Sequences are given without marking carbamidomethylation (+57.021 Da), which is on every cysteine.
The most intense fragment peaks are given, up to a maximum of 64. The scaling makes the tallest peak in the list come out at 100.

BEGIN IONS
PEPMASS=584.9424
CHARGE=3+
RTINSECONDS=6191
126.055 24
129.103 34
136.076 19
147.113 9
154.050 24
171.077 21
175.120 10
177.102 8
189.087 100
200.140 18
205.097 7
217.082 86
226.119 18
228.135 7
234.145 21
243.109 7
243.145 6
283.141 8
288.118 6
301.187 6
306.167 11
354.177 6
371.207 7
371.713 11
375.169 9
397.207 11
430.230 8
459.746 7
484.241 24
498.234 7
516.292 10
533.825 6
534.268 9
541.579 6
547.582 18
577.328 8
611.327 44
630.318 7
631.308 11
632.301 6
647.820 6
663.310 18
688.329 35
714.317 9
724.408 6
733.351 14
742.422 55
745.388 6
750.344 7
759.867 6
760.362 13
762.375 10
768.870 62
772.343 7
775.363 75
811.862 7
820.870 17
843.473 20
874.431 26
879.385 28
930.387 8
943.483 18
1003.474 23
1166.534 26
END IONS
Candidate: SEAGNKYEVSGFSYSK 99%
Monoisotopic mass: 1751.8002 Da
Precursor mass error: +2.9 ppm
Matched intensity: 58%
Bonds covered: 13 of 15
Observed mass: 1751.805 Da
Order not shown by the fragments: S1-E2, G4-N5
Peaks accounted for:
147.113,y(1) +K
234.145,y(2) +S
397.207,y(3) +Y
484.241,y(4) +S
631.308,y(5) +F
688.329,y(6) +G
775.363,y(7) +S
874.431,y(8) +V
1003.474,y(9) +E
1166.534,y(10) +Y
647.820,y(11) 2+ +K
733.351,y(13) 2+ +GN
768.870,y(14) 2+ +A
217.082,b(2) +SE
288.118,b(3) +A
750.344,b(7)
879.385,b(8) +E
129.103,y(1)-H2O
759.867,y(14)-H2O 2+
760.362,y(14)-NH3 2+
189.087,a(2)
177.102,internal GF-CO
205.097,internal GF
243.109,internal AGN
243.145,internal NK
371.207,internal AGNK
136.076,Y immonium

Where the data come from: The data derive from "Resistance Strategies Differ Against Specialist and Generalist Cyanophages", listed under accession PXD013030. Recorded for this sample: organism: Synechococcus; treatment: cyanophage infection. Protein digestion was performed with trypsin. Fragment spectra were generated by HCD and measured on Q Exactive.